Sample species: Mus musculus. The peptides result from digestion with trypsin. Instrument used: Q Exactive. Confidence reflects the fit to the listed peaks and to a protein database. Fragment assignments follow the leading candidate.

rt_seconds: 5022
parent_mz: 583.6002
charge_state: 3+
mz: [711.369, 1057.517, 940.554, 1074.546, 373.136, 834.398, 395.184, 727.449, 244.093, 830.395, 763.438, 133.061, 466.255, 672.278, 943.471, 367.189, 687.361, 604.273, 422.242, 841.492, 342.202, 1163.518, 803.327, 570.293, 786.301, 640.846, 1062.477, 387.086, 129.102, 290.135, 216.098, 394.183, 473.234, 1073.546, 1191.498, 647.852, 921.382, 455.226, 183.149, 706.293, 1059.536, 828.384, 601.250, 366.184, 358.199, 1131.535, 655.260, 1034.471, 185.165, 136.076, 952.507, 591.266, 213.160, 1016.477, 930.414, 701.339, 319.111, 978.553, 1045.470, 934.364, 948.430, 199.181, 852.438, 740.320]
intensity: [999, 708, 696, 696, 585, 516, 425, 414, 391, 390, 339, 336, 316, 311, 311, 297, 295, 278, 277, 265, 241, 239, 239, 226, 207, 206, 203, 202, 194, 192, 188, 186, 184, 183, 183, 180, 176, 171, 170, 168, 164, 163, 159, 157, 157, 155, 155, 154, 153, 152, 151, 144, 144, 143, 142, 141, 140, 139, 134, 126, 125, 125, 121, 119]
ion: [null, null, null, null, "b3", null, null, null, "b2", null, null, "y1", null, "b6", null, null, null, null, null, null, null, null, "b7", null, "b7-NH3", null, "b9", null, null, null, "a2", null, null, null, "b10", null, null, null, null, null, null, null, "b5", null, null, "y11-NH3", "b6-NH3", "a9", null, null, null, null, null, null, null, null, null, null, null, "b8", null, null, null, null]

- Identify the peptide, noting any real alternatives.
  NEELDAMMKEASGPIN (prob. 99%)

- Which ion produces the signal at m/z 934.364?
  m/z 934.364 is assigned as b8, that is, the first 8 residues (NEELDAMM), charge 1+.

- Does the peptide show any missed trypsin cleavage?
  1 (after K9).

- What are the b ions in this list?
  b2, b3, b5, b6, b7, b8, b9 and b10.